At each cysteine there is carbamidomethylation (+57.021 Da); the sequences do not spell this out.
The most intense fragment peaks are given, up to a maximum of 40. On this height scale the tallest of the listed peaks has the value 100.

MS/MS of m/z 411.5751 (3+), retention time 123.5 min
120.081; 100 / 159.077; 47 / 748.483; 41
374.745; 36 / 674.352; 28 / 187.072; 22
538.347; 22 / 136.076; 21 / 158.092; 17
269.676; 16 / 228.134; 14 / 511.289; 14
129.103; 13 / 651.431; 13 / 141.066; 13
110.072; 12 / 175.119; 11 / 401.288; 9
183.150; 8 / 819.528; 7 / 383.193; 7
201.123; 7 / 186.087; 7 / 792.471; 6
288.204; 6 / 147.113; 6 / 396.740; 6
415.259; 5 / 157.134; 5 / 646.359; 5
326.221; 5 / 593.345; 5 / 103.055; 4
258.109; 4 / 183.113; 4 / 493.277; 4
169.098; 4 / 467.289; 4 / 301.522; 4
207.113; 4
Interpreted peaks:
ion	m/z
y1+ +R	175.119
y2+ +L	288.204
y3+ +I	401.288
y4+ +H	538.347
y4++	269.676
y5+ +L	651.431
y5++	326.221
y6+ +P	748.483
y6++	374.745
y7+ +A	819.528
y8++ +N	467.289
b2+ +DA	187.072
y1-NH3+	158.092
a2+	159.077
AP internal	169.098
NA internal	186.087
LN internal	228.134
H immonium	110.072
Best hit: DALNAPLHILR, firm
Molecular formula: C55H93N17O15 | Calculated mass: 1231.7037 Da | Mass error: -0.2 ppm | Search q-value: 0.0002 | Observed mass: 1231.703 Da | Specificity: one end was not made by the enzyme | Order taken from the database: D1-A2

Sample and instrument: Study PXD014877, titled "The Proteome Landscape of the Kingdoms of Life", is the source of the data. Recorded for this sample: organism: Gallus gallus; fraction: high-pH fraction 7. Protease for the digest: trypsin. Instrument: Q Exactive; fragmentation: HCD.